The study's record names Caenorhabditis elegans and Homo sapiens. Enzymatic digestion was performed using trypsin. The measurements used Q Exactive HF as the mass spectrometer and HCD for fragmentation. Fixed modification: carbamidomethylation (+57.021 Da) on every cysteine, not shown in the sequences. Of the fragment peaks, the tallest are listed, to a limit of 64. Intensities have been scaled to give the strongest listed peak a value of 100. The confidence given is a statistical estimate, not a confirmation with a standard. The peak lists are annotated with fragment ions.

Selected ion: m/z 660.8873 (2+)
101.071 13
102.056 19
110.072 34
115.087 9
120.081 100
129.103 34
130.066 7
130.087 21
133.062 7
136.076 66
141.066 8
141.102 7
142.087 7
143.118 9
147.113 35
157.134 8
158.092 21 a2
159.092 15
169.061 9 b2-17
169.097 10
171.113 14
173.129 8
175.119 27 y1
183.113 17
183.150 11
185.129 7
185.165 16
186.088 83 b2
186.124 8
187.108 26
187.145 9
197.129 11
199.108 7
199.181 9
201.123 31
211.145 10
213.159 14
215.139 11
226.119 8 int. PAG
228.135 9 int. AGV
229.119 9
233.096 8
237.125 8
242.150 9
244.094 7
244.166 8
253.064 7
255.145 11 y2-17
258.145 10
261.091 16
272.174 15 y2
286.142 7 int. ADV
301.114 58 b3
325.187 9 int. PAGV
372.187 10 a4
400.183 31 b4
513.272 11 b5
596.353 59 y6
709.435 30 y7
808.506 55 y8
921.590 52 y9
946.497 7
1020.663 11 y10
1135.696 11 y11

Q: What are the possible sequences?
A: NADVIVIPAGVPR (prob. 99%)

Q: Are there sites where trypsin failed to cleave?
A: None were missed.